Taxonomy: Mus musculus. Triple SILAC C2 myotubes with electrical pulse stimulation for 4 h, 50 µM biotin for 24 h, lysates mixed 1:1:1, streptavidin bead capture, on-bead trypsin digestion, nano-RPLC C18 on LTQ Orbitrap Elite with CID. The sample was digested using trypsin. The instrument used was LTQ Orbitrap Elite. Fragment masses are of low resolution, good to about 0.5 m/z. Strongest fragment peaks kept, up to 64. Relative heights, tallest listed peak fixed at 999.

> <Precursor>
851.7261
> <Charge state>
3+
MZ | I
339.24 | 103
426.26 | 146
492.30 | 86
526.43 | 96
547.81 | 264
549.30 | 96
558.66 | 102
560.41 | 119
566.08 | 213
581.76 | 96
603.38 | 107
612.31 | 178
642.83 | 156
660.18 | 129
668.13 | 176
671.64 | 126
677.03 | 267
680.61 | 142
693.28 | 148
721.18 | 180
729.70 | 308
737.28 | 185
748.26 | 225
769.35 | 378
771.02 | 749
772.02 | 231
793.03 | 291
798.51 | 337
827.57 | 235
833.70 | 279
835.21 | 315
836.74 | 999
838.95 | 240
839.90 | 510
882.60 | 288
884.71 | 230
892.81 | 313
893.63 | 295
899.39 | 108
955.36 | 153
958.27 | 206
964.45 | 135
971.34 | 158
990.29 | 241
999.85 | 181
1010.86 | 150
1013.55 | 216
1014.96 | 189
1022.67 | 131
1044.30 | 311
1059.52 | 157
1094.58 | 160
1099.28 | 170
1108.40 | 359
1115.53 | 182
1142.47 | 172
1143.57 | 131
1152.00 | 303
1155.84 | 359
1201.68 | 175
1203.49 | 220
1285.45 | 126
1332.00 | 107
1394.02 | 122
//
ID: SK(+8)DHFGLEGDEESTMLEDSVSPK(+8)
Posterior probability: 99%
Mods: a heavy SILAC label on K2 and a heavy SILAC label on K23; Calculated mass: 2552.1559 Da; Backbone bonds with an ion: 7 of 22; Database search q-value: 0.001; Species: Mus musculus; Order taken from the database: S1-D10, S13-T14, E17-D18, S19-K23
Peak annotations:
m/z 339.24: y3 or b3
m/z 547.81: b10 2+
m/z 603.38: b11-H2O 2+
m/z 612.31: b11 2+
m/z 677.03: b12 2+ or b18 3+
m/z 769.35: y7
m/z 771.02: b14 2+
m/z 827.57: b15-H2O 2+
m/z 836.74: b15 2+
m/z 882.60: y8
m/z 892.81: b16 2+
m/z 1013.55: y9
m/z 1014.96: b18 2+
m/z 1094.58: b10
m/z 1108.40: y20 2+ or b20 2+
m/z 1142.47: b21-H2O 2+
m/z 1201.68: y11